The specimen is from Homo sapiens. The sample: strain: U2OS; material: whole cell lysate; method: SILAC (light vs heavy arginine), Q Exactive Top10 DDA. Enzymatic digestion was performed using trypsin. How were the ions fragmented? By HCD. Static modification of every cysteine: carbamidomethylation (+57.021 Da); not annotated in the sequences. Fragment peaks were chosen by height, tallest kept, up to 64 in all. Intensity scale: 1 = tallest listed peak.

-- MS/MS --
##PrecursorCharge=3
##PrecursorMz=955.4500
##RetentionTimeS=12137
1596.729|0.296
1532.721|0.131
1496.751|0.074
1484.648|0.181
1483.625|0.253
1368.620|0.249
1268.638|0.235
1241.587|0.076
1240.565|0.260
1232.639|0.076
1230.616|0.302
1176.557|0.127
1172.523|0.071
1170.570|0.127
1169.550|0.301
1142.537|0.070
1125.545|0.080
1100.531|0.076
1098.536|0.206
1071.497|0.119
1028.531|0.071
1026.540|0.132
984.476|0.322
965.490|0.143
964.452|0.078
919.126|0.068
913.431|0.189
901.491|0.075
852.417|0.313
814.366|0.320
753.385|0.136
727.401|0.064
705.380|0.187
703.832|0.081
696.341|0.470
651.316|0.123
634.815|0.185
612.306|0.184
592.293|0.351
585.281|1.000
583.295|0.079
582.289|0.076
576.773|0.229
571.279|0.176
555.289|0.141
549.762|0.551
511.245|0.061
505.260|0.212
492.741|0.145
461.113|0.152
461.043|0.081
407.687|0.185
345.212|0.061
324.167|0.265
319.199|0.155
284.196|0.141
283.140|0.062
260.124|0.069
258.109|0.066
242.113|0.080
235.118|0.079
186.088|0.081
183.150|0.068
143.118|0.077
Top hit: PTRAEGSDVANAVLDGADCIM[Oxidation]LSGETAK, secure, 99%
Source protein: Pyruvate kinase PKM (PKM, P14618) | Protein positions: 340-367 | Organism: Homo sapiens
Interpreted peaks:
319.199 y3
505.260 y5
592.293 y6
705.380 y7
852.417 y8
965.490 y9
1125.545 y10
1240.565 y11
1368.620 y13
1483.625 y14
1596.729 y15
555.289 b5
612.306 b6
814.366 b8
407.687 b8^2
913.431 b9
984.476 b10
492.741 b10^2
1098.536 b11
549.762 b11^2
1169.550 b12
585.281 b12^2
1268.638 b13
634.815 b13^2
1496.751 b15
1176.557 y11-CH4SO
1532.721 y15-CH4SO
576.773 b12-NH3^2
1071.497 b21-H2O^2
186.088 internal AN
258.109 internal AEG
284.196 internal AVL